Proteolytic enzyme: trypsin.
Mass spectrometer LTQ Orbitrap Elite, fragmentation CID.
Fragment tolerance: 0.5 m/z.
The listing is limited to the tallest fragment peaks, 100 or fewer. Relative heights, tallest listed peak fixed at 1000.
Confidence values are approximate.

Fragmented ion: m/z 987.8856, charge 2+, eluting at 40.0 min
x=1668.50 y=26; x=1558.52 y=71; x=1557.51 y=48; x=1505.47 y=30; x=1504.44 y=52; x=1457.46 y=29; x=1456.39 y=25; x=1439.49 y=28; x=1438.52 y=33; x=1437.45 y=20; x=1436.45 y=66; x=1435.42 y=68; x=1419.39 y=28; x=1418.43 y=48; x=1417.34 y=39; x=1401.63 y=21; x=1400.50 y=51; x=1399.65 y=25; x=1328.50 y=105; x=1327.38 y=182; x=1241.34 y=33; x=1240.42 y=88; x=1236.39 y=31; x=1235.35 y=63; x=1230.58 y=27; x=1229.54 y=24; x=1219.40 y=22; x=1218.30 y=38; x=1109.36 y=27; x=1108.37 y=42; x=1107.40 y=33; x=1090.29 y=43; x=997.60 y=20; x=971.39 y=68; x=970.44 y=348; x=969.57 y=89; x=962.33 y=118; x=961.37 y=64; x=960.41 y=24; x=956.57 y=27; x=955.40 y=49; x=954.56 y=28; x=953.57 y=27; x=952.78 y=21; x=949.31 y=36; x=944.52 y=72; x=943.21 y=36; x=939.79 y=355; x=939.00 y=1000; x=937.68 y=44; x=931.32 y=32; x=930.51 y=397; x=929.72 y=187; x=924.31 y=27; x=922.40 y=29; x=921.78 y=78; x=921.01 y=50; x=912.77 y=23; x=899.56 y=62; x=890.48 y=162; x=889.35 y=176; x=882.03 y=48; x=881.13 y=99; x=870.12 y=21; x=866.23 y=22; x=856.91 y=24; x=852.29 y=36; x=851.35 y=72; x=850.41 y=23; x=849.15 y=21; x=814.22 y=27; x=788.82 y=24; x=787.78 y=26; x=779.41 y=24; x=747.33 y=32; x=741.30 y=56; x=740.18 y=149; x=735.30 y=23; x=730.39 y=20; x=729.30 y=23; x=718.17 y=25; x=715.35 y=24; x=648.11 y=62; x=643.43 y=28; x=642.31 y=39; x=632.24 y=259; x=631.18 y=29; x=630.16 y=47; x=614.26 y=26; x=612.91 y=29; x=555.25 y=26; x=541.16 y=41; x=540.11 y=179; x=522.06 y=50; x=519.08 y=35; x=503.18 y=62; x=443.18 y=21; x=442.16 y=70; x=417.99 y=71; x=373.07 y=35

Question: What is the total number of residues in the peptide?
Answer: 16 residues.

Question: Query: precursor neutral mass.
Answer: It comes to 1973.757 Da, via (m/z − 1.00728) × 2.

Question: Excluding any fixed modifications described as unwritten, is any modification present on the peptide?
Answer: Yes. Reportable: carbamidomethylation on C1 and phosphorylation on S13.

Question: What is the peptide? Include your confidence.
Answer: {"C(+57.02)QETESNEEQSIS(+79.97)PEK": 0.99}

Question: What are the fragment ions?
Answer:
parent-H3PO4^2 939.00
y_11 1327.38
y_4 540.11
y_6 740.18
y_11 isotope 1328.50
y_10 1240.42
b_3 417.99
y_4-H3PO4 442.16
b_12 1435.42
b_12 isotope 1436.45
b_10 1235.35
b_5 648.11
y_6 isotope 741.30
b_13-H3PO4 1504.44
y_4-H2O 522.06
b_12-NH3 1418.43
y_13 1557.51
b_5-H2O 630.16
b_9-NH3 1090.29
y_9-H2O 1108.37
y_4 isotope 541.16
y_6-H3PO4 642.31
b_12-H2O 1417.34
b_10-NH3 1218.30
y_3 373.07
b_4 519.08
b_9 1107.40
y_10 isotope 1241.34
y_12-H2O 1438.52
b_10 isotope 1236.39
b_13-H3PO4 isotope 1505.47
b_12-NH3 isotope 1419.39
y_5-H3PO4 555.25
y_14-H2O 1668.50
y_12 1456.39
b_6-NH3 718.17
y_11-H3PO4 1229.54
b_10-NH3 isotope 1219.40
b_7 849.15
y_4-H3PO4 isotope 443.18

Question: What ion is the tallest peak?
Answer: At m/z 939.00: parent-H3PO4^2, corresponding to the whole peptide after loss of phosphoric acid.

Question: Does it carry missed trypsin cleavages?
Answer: It has none.

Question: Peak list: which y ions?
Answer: y3, y4, y6, y10, y11, y12 and y13.

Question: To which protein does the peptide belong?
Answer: A-kinase anchor protein 12 (Akap12, Q9WTQ5), residues 1280 to 1295.